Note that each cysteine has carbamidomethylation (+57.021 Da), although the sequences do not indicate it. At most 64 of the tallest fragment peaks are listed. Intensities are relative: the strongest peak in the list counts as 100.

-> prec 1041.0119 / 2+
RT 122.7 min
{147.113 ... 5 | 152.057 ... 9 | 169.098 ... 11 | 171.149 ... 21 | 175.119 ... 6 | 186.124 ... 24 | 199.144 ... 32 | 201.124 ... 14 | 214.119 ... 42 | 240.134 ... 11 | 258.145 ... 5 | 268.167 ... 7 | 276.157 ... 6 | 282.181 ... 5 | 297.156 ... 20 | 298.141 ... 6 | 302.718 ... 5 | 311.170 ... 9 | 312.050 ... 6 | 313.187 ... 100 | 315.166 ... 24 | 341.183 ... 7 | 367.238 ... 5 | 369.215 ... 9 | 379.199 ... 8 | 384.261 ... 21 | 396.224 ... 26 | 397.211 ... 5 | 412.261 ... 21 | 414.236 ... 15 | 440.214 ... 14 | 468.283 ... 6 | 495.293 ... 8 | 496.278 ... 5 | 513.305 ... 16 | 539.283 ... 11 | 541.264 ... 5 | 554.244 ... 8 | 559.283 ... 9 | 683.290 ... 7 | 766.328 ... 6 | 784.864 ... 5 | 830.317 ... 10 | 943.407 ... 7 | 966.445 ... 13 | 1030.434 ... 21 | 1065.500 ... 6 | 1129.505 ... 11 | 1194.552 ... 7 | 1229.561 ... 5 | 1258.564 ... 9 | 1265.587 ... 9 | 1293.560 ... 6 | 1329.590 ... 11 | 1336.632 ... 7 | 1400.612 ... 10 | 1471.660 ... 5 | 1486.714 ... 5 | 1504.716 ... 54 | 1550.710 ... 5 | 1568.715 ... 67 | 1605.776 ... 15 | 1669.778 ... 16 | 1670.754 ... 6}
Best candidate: VVNVTPAAAEVSLM(ox)EYDEK
Assignment confidence: confident, 99%
Lower-ranked matches: nothing close
Calculated mass: 2080.0034 Da
Precursor error: +2.8 ppm
Explained intensity: 83%
Bonds covered: 16 of 18
Precursor neutral mass: 2080.009 Da
Order taken from the database: Y16-D17
Assignments:
ion	m/z
y(1)	147.113
y(2)	276.157
y(4)	554.244
y(5)	683.290
y(6)	830.317
y(7)	943.407
y(8)	1030.434
y(9)	1129.505
y(10)	1258.564
y(11)	1329.590
y(12)	1400.612
y(13)	1471.660
y(14)	1568.715
y(14) 2+	784.864
y(15)	1669.778
b(2)	199.144
b(3)	313.187
b(4)	412.261
b(5)	513.305
y(2)-H2O	258.145
y(6)-CH4SO	766.328
y(8)-CH4SO	966.445
y(10)-CH4SO	1194.552
y(11)-CH4SO	1265.587
y(12)-CH4SO	1336.632
y(14)-CH4SO	1504.716
y(14)-H2O	1550.710
b(5)-H2O	495.293
b(5)-NH3	496.278
a(2)	171.149
a(4)	384.261
int PA	169.098
int VN-CO	186.124
int VT	201.124
int VN	214.119
int PAA	240.134
int NVT-H2O	297.156
int PAAA	311.170
int NVT	315.166
int TPAA	341.183
int VTPA	369.215
int VNVT	414.236
int PAAAE	440.214
int PAAAEV	539.283

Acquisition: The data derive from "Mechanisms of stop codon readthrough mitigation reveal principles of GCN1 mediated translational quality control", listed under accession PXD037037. Organisms in this study: Caenorhabditis elegans and Homo sapiens. Enzyme used for proteolysis: trypsin. The mass spectrometer used was Q Exactive HF, with HCD as the fragmentation method.